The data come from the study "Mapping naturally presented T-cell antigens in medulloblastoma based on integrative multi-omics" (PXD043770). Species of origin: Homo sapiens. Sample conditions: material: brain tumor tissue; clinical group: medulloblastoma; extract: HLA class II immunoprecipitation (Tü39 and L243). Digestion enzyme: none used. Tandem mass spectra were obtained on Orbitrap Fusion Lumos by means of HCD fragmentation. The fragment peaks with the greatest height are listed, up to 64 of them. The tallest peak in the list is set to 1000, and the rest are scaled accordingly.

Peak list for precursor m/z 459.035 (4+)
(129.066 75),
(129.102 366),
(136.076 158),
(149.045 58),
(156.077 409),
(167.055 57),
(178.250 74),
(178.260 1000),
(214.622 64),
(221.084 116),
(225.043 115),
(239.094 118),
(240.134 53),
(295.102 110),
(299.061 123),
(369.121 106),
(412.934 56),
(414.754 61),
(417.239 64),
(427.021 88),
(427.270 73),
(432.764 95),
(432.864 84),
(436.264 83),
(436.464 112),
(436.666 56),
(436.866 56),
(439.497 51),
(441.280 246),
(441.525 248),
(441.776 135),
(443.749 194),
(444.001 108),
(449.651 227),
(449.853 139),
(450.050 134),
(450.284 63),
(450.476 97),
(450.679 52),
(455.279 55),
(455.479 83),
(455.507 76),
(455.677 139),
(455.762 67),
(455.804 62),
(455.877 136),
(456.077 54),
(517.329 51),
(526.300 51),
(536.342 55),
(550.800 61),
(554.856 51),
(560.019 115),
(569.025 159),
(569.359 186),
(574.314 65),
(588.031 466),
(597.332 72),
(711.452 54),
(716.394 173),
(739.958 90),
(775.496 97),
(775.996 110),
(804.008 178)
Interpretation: AGGGQKVRLLKKALEKH (0.98)
Matched intensity: 23%; Protein match: Procollagen-lysine,2-oxoglutarate 5-dioxygenase 1 (PLOD1, Q02809); Location: 72-88; Observed mass: 1832.111 Da; Order not shown by the fragments: G3-L10, L14-E15
Fragment annotation: [(588.031, "y16^3"), (156.077, "y1"), (569.359, "y15^3 M+1"), (569.025, "y15^3"), (560.019, "b16^3"), (427.021, "y15^4"), (129.066, "b2"), (427.270, "y7^2"), (597.332, "y5"), (412.934, "b12^3"), (554.856, "b11^2"), (526.300, "y4"), (517.329, "b15^3")]